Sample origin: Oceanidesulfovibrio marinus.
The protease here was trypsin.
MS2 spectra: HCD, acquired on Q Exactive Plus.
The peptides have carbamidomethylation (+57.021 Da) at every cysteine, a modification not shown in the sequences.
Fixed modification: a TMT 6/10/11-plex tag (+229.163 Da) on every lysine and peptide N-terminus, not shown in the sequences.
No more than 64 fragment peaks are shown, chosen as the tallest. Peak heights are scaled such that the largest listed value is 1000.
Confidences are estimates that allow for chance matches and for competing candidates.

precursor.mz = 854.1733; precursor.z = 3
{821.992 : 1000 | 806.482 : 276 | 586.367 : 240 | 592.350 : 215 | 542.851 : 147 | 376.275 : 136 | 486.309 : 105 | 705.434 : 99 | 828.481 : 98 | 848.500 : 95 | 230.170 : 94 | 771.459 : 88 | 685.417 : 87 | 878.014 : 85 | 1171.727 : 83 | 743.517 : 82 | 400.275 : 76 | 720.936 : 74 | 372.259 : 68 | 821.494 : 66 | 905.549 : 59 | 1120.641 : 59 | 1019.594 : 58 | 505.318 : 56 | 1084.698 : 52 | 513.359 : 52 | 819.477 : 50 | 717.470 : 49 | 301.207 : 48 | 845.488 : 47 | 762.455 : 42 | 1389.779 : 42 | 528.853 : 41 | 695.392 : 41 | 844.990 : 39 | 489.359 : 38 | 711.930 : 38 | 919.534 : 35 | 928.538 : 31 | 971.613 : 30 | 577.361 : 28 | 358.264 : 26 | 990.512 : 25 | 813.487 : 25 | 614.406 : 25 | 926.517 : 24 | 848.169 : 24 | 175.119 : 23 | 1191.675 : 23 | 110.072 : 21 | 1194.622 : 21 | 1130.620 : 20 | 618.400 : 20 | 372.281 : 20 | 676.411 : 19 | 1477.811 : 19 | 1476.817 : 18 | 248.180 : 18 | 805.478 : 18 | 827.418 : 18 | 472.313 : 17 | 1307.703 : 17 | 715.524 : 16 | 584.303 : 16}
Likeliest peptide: KGVPMISPTATNVTISEK
P(correct): 0.99
Modified residues: only the fixed ones; Bond coverage: 13 of 17; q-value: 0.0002; Order not shown by the fragments: K1-V3, P4-M5, P8-T9
Fragment matches: 376.28: y1+; 505.32: y2+; 592.35: y3+; 705.43: y4+; 806.48: y5+; 905.55: y6+; 1019.59: y7+; 1120.64: y8+; 1191.68: y9+; 1389.78: y11+; 695.39: y11++; 1476.82: y12+; 743.52: b3+; 372.26: b3++; 971.61: b5+; 486.31: b5++; 1084.70: b6+; 542.85: b6++; 1171.73: b7+; 586.37: b7++; 685.42: b9++; 720.94: b10++; 771.46: b11++; 828.48: b12++; 878.01: b13++; 928.54: b14++; 358.26: y1-H2O+; 577.36: b7-H2O++; 676.41: b9-H2O++; 711.93: b10-H2O++; 762.46: b11-H2O++; 819.48: b12-H2O++; 919.53: b14-H2O++; 715.52: a3+; 848.17: precursor-H2O+++; 848.50: precursor-NH3+++; 584.30: internal PTATNV; 230.17: whole tag; 1477.81: y12+ isotope
Further peaks fit a co-eluting peptide: AVLTM(ox)NDVELK, charge 2, m/z 853.99; its peaks: 400.28: b2+; 489.36: y2+; 513.36: b3+; 614.41: b4+; 618.40: y3+; 717.47: y4+; 990.51: b7+; 1194.62: y8+; 1307.70: y9+